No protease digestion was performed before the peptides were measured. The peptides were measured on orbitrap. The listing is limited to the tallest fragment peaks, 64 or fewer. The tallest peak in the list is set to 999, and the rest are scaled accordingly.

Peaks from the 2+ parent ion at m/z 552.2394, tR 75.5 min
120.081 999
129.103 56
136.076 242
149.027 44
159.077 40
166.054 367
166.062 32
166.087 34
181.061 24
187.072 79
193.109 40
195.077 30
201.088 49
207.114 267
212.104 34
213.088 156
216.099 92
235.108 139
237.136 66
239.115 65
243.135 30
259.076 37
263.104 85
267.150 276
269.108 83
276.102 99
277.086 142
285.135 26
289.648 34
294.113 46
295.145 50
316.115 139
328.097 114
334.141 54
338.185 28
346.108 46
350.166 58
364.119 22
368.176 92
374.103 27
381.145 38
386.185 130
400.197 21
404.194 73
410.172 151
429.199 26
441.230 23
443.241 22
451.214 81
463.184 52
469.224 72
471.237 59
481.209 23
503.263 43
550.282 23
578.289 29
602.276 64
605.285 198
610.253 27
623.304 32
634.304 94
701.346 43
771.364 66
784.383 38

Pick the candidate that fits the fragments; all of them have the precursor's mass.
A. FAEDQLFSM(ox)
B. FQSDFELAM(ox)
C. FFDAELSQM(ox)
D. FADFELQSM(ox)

C, which is FFDAELSQM(ox).

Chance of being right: 0.99
Marked peaks: imm F 120.081, y1 166.054, a2 267.150, y2-H2O 276.102, y2-NH3 277.086, y2 294.113, b2 295.145, int. DAE 316.115, int. FDA 334.141, y3-NH3 364.119, y3 381.145, b3 410.172, int. DAEL 429.199, int. FDAE 463.184, b4 481.209, b5 610.253
Likely co-fragmented peptide: AYVHMVTHF, charge 2, m/z 552.77; its peaks: y1 166.087, b2 235.108, y3 404.194, b4 471.237, y4 503.263, b5 602.276, y5 634.304, b6 701.346, y6 771.364